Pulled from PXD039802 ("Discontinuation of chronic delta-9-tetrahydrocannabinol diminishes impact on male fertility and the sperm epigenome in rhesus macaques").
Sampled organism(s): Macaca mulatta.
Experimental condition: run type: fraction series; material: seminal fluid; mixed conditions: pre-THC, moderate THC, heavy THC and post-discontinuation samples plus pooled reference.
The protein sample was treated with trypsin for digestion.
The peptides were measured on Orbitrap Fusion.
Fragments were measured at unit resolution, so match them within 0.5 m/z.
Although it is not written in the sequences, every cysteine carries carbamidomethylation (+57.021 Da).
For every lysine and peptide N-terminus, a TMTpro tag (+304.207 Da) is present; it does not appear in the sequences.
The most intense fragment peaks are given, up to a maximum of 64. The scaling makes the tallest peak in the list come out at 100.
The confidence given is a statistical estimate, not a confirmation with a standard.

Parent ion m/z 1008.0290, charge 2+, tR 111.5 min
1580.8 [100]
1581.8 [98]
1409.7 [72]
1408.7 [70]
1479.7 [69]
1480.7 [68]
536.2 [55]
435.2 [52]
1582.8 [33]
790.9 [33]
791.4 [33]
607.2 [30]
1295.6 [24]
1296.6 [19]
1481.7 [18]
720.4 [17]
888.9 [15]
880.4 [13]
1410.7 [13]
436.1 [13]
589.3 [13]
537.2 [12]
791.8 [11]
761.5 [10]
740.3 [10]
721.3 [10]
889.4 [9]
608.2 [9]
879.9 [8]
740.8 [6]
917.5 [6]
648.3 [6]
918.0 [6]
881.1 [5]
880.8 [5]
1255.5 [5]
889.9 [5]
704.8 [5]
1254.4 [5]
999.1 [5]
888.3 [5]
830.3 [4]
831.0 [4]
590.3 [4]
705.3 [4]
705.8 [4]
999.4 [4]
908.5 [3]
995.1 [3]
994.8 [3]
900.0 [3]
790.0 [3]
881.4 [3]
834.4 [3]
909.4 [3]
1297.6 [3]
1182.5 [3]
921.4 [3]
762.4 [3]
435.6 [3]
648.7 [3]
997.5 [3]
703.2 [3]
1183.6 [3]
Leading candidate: TEIICCTLIATPVGY (firm)
Modifications: only the fixed ones | Calculated monoisotopic mass: 2014.0440 Da | Intensity explained: 72% | Cleavages seen: 9 of 14 | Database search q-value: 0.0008 | Specificity: one end was not made by the enzyme | Order not shown by the fragments: T1-E2, C6-T7, P12-Y15
Identified fragments:
- 435.2: y4+
- 536.2: y5+
- 537.2: y5+ M+1
- 589.3: y6-H2O+
- 607.2: y6+
- 608.2: y6+ M+1
- 648.3: b3+
- 720.4: y7+
- 721.3: y7+ M+1
- 761.5: b4+
- 762.4: b4+ M+1
- 921.4: b5+
- 999.1: prec-H2O++
- 1182.5: b7+
- 1183.6: b7+ M+1
- 1254.4: y11+
- 1295.6: b8+
- 1296.6: b8+ M+1
- 1408.7: b9+
- 1409.7: b9+ M+1
- 1479.7: b10+
- 1480.7: y13+
- 1481.7: y13+ M+1
- 1580.8: b11+
- 1581.8: b11+ M+1